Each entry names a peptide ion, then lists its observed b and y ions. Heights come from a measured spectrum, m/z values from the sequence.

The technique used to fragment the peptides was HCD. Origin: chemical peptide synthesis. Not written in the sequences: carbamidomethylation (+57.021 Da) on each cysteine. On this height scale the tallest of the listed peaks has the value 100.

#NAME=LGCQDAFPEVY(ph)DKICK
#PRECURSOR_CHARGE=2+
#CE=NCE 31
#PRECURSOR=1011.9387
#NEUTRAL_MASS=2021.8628
171.11   1 [b2] | 307.14   13 [y2] | 331.14   10 [b3] | 420.23   7 [y3] | 459.20   5 [b4] | 548.32   10 [y4] | 574.23   9 [b5] | 616.28   3 [y9^2] | 645.27   7 [b6] | 663.35   8 [y5] |
792.33   11 [b7] | 906.38   14 [y6] | 1005.45   12 [y7] | 1134.49   2 [y8] | 1231.54   100 [y9] | 1378.61   20 [y10] | 1449.65   11 [y11] | 1564.68   6 [y12]
$$$$

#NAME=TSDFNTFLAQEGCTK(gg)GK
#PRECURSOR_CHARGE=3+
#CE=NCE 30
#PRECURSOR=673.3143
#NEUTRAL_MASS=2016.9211
147.11   6 [y1] | 189.09   28 [b2] | 204.13   23 [y2] | 304.11   25 [b3] | 382.69   4 [y6^2] | 446.27   25 [y3] | 447.21   4 [y7^2] | 451.18   5 [b4] | 511.24   7 [y8^2] | 546.76   7 [y9^2] |
547.32   24 [y4] | 565.23   9 [b5] | 603.30   11 [y10^2] | 666.27   15 [b6] | 707.35   26 [y5] | 727.36   5 [y12^2] | 764.37   100 [y6] | 784.38   5 [y13^2] | 813.34   15 [b7] | 893.41   68 [y7] |
915.43   5 [y15^2] | 926.43   7 [b8] | 997.46   4 [b9] | 1021.47   31 [y8] | 1092.51   55 [y9] | 1205.59   22 [y10] | 1352.66   7 [y11]
$$$$

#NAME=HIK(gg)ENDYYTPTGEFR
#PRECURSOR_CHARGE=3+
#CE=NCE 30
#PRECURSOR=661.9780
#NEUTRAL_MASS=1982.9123
175.12   2 [y1] | 251.15   7 [b2] | 305.15   1 [y5^2] | 322.19   9 [y2] | 353.68   32 [y6^2] | 404.20   5 [y7^2] | 426.20   4 [b6^2] | 493.29   2 [b3] | 507.74   7 [b7^2] | 508.25   12 [y4] |
567.27   3 [y9^2] | 589.27   2 [b8^2] | 609.30   18 [y5] | 622.33   3 [b4] | 639.79   5 [b9^2] | 706.35   100 [y6] | 736.37   3 [b5] | 807.40   33 [y7] | 851.40   12 [b6] | 970.46   18 [y8] |
1014.46   15 [b7] | 1133.53   2 [y9] | 1177.53   4 [b8] | 1278.57   4 [b9]
$$$$

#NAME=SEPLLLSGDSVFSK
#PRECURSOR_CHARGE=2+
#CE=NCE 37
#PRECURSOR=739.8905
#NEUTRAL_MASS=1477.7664
147.11   20 [y1] | 217.08   44 [b2] | 234.14   48 [y2] | 314.13   36 [b3] | 381.21   100 [y3] | 427.22   21 [b4] | 480.28   16 [y4] | 540.30   15 [b5] | 567.31   42 [y5] | 631.85   2 [y12^2] |
653.39   1 [b6] | 682.34   9 [y6] | 739.36   39 [y7] | 826.39   97 [y8] | 939.48   70 [y9] | 1052.56   56 [y10] | 1165.65   17 [y11] | 1262.70   9 [y12]
$$$$

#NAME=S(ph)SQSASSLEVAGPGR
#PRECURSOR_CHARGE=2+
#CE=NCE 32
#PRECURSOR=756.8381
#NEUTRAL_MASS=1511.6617
175.12   7 [y1] | 329.19   10 [y3] | 383.10   11 [b3] | 386.21   40 [y4] | 457.25   34 [y5] | 556.32   27 [y6] | 685.36   28 [y7] | 798.45   22 [y8] | 885.48   35 [y9] | 972.51   78 [y10] |
1043.55   40 [y11] | 1130.58   100 [y12]
$$$$

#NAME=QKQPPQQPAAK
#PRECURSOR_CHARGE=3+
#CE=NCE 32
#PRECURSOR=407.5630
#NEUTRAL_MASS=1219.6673
147.11   20 [y1] | 193.62   7 [y4^2] | 218.15   38 [y2] | 257.16   11 [b2] | 289.19   22 [y3] | 385.22   17 [b3] | 386.24   100 [y4] | 418.73   13 [y8^2] | 482.27   10 [b4] | 514.30   12 [y5] |
579.32   9 [b5] | 642.36   9 [y6] | 739.41   16 [y7] | 836.46   14 [y8]
$$$$

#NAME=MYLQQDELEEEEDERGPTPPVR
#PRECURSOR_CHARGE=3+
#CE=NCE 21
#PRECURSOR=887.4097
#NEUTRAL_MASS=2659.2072
295.11   86 [b2] | 408.20   43 [b3] | 536.25   14 [b4] | 755.86   14 [y13^2] | 820.38   29 [y14^2] | 876.92   29 [y15^2] | 941.44   29 [y16^2] | 998.96   57 [y17^2] | 1062.99   100 [y18^2] | 1127.02   86 [y19^2] |
1183.56   100 [y20^2]
$$$$

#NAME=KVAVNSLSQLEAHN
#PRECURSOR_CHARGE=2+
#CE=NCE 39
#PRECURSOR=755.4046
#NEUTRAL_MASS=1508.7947
133.06   7 [y1] | 228.17   14 [b2] | 270.12   100 [y2] | 299.21   18 [b3] | 341.16   42 [y3] | 398.28   11 [b4] | 400.24   1 [b8^2] | 464.27   3 [b9^2] | 470.20   25 [y4] | 512.32   3 [b5] |
583.28   19 [y5] | 599.35   3 [b6] | 711.34   7 [y6] | 712.44   7 [b7] | 798.37   22 [y7] | 911.46   8 [y8] | 927.53   11 [b9] | 998.49   12 [y9] | 1040.61   4 [b10] | 1112.53   14 [y10] |
1169.65   4 [b11] | 1211.60   5 [y11] | 1240.69   4 [b12] | 1282.64   8 [y12]
$$$$

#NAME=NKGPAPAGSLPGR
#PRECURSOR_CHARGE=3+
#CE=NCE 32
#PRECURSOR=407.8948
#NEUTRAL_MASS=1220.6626
165.10   12 [y3^2] | 175.12   20 [y1] | 232.14   7 [y2] | 234.63   1 [b5^2] | 243.15   7 [b2] | 283.16   17 [b6^2] | 300.17   6 [b3] | 318.68   2 [b7^2] | 329.19   100 [y3] | 347.19   2 [b8^2] |
377.71   10 [y8^2] | 397.22   5 [b4] | 442.28   15 [y4] | 468.26   79 [b5] | 529.31   19 [y5] | 586.33   88 [y6] | 636.35   3 [b7] | 657.37   52 [y7] | 693.37   5 [b8] | 754.42   7 [y8] |
780.40   8 [b9]
$$$$